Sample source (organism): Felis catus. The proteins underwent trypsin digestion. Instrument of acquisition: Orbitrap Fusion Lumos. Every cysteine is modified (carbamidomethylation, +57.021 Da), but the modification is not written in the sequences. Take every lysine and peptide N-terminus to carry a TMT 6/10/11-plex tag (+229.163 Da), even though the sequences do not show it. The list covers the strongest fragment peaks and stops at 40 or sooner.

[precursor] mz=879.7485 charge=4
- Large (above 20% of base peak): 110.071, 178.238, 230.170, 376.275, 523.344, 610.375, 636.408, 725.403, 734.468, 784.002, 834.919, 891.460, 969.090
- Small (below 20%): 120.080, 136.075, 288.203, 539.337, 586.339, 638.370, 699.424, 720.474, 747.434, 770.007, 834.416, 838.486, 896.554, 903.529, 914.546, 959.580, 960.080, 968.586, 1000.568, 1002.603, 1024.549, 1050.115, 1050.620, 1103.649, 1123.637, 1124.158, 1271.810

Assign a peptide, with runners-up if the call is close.
SLQSVGLKPVVPQGSYFFVADISDFK
Posterior probability: 99%

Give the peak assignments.
120.080 -> imm F; 136.075 -> imm Y; 230.170 -> cleaved tag; 376.275 -> y(1); 523.344 -> y(2); 636.408 -> b(8)++; 638.370 -> y(3); 725.403 -> y(4); 734.468 -> b(10)++; 784.002 -> b(11)++; 838.486 -> y(5); 896.554 -> b(13)++; 914.546 -> b(7); 959.580 -> b(15)-H2O++; 960.080 -> b(15)-H2O++ isotope; 968.586 -> b(15)++; 969.090 -> b(15)++ isotope; 1024.549 -> y(7); 1050.115 -> b(16)++; 1050.620 -> b(16)++ isotope; 1271.810 -> b(8)
Probably mixed in: VADALTQAVAHMDDLPTAMSALSDLHAYK (4+, m/z 879.21): 539.337 -> y(2); 586.339 -> b(4); 610.375 -> y(3); 699.424 -> b(5); 747.434 -> y(4)